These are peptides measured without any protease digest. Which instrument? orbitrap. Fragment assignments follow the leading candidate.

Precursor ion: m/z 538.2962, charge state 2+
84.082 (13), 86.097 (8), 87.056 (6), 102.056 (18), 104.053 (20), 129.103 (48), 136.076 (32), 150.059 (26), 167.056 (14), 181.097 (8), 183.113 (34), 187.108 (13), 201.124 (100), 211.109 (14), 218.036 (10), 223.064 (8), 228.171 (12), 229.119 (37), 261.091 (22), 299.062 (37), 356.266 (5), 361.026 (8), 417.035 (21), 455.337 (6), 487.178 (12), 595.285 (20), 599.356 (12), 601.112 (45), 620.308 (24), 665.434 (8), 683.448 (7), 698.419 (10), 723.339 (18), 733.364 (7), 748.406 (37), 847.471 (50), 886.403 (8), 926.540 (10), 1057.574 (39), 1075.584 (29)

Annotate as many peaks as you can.
y1 +M at 150.059 | y5 at 620.308 | y6 +K at 748.406 | y7 +V at 847.471 | b2 +EV at 229.119 | b6 at 683.448 | b8 +NE at 926.540 | y2-H2O at 261.091 | b2-H2O at 211.109 | b6-H2O at 665.434 | a1 at 102.056 | a2 at 201.124 | precursor at 1075.584 | internal-VK at 228.171 | internal-VKK at 356.266 | internal-VVKK at 455.337 | Imm-K-NH3 at 84.082 | Imm-N at 87.056 | Imm-M at 104.053

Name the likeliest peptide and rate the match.
EVVKKVNEM
Confidence in the match: 99%

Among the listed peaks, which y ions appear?
y1, y5, y6 and y7.

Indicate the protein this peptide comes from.
Large ribosomal subunit protein bL21m (MRPL21, Q7Z2W9), residues 78 to 86.